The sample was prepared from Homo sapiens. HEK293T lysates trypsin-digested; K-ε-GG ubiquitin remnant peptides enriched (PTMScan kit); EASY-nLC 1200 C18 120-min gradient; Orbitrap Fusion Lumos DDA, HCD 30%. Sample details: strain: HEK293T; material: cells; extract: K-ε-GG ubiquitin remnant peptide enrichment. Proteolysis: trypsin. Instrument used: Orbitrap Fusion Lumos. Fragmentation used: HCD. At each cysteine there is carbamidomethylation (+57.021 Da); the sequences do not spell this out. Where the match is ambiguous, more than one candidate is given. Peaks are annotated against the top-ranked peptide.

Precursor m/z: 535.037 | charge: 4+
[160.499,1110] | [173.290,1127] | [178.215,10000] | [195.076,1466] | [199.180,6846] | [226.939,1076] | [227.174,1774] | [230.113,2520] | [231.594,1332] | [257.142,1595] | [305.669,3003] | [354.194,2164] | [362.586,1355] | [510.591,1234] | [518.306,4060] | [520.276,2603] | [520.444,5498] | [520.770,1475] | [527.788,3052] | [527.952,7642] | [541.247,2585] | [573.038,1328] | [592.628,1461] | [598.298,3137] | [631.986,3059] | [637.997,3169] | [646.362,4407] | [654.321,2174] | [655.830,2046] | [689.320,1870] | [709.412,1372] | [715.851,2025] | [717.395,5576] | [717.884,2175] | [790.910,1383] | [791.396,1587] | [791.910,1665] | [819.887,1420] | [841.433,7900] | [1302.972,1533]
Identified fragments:
- a(2)+, 199.180
- b(2)+, 227.174
- y(3)+, 518.306
- y(8)-H2O++, 527.788
- y(4)+, 646.362
- b(11)++, 654.321
- y(5)+, 717.395
- y(12)++, 790.910
- y(13)++, 841.433
Proposed peptide: LITQTFSHHNQLAQK[+114.0429]TR
Match confidence: 0.90
Protein's organism: Homo sapiens | Neutral mass: 2136.119 Da | Residues the ladder does not order: T3-Q4, F6-Q11, K15-R17